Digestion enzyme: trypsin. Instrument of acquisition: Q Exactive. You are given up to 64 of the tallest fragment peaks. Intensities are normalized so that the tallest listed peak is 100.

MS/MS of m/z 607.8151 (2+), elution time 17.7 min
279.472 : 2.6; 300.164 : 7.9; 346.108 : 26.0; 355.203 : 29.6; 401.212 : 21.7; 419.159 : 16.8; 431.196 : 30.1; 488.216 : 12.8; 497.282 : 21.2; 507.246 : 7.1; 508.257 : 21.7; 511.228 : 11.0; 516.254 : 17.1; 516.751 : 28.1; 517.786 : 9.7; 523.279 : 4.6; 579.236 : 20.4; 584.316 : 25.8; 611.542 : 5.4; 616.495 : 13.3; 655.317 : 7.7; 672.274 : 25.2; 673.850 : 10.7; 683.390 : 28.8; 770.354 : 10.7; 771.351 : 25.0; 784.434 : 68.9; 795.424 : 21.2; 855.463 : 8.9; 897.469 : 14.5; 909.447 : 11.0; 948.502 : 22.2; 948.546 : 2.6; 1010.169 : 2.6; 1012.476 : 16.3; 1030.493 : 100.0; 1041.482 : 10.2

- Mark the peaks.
  431.196  b4
497.282  y4
507.246  y9-NH3++
584.316  y5
683.390  y6
784.434  y7
897.469  y8-H2O
1012.476  y9-H2O
1030.493  y9

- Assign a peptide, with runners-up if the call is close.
  AIDMTVSHVNK
Chance of being right: 0.99
Other contenders: nothing close

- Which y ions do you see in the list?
  y4, y5, y6, y7 and y9.